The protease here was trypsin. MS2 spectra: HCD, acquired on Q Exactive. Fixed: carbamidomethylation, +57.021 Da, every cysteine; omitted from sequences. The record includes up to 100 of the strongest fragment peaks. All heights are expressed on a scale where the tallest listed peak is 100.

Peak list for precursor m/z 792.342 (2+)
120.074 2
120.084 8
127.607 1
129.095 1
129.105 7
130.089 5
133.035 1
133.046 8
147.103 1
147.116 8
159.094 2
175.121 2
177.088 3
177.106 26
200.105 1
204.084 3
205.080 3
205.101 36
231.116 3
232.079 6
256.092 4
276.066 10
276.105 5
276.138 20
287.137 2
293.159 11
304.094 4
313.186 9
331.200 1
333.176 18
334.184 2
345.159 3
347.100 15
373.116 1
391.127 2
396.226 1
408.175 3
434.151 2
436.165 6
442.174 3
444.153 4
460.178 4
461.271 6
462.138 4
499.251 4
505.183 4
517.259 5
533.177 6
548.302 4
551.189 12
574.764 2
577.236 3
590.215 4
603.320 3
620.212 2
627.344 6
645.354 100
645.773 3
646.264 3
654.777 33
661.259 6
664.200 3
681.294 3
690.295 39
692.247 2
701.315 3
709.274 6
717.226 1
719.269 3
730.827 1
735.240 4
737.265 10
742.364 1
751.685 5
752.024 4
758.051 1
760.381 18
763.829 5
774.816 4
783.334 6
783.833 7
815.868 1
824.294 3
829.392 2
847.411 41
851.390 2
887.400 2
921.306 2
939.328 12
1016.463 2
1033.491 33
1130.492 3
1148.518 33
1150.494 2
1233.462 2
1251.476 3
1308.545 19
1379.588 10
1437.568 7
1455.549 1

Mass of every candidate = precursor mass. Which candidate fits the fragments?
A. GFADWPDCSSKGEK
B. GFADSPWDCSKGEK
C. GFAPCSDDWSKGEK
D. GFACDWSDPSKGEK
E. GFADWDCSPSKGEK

D
b and y ions matched to peaks: 12 for A, 11 for B, 11 for C, 19 for D and 14 for E.

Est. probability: 0.99
Annotation: 645.354 -> y6; 847.411 -> y8; 690.295 -> y12++; 1148.518 -> y10; 1033.491 -> y9; 276.138 -> b3; 333.176 -> y3; 760.381 -> y7; 347.100 -> int(ACD); 551.189 -> b5; 939.328 -> b8; 1379.588 -> y12; 276.066 -> int(CD); 737.265 -> b6; 313.186 -> int(PSK); 783.833 -> precursor-NH3++; 1437.568 -> b13; 627.344 -> y6-H2O; 709.274 -> a6; 783.334 -> precursor-H2O++; 533.177 -> b5-H2O; 436.165 -> b4; 461.271 -> y4; 763.829 -> y13++; 548.302 -> y5; 499.251 -> int(PSKGE); 681.294 -> y12-H2O++; 824.294 -> b7; 921.306 -> b8-H2O; 829.392 -> y8-H2O; 1016.463 -> y9-NH3; 574.764 -> y10++; 159.094 -> imm. W; 742.364 -> y7-H2O